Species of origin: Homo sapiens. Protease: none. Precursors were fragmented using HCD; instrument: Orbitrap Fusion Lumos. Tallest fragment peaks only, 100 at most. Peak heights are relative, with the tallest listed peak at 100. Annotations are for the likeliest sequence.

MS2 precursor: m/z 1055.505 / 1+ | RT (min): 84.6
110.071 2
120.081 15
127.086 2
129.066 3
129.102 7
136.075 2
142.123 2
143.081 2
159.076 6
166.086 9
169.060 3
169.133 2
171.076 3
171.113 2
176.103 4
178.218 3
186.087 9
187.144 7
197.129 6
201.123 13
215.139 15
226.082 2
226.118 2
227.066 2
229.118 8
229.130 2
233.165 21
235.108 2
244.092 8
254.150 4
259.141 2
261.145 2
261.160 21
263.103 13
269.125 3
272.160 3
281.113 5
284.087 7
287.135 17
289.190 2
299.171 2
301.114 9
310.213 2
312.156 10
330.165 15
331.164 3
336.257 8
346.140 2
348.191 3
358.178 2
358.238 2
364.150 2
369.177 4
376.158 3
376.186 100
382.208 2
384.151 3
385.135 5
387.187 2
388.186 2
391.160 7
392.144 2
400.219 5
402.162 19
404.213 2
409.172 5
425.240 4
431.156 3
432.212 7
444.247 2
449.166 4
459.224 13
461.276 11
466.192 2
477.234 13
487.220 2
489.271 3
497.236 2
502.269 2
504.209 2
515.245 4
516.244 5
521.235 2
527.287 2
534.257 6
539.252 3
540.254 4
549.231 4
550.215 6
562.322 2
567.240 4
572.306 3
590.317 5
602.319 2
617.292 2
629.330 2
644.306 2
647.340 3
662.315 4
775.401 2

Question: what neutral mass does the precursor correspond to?
That works out to 1054.498 Da: (m/z − 1.00728) × 1.

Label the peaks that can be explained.
166.086 -> y(1), 281.113 -> y(2), 409.172 -> y(3), 466.192 -> y(4), 567.240 -> y(5), 261.160 -> b(2), 376.186 -> b(3), 489.271 -> b(4), 590.317 -> b(5), 647.340 -> b(6), 775.401 -> b(7), 263.103 -> y(2)-H2O, 391.160 -> y(3)-H2O, 449.166 -> y(4)-NH3, 549.231 -> y(5)-H2O, 550.215 -> y(5)-NH3, 662.315 -> y(6)-H2O, 572.306 -> b(5)-H2O, 629.330 -> b(6)-H2O, 233.165 -> a(2), 348.191 -> a(3), 461.276 -> a(4), 562.322 -> a(5), 254.150 -> ITG-H2O internal, 269.125 -> TGQ-H2O internal, 272.160 -> ITG internal, 287.135 -> TGQ internal, 301.114 -> GQD internal, 312.156 -> DIT-H2O internal, 330.165 -> DIT internal, 387.187 -> DITG internal, 400.219 -> ITGQ internal, 402.162 -> TGQD internal, 477.234 -> FDIT internal, 120.081 -> F immonium

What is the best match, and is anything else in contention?
LFDITGQDF 99%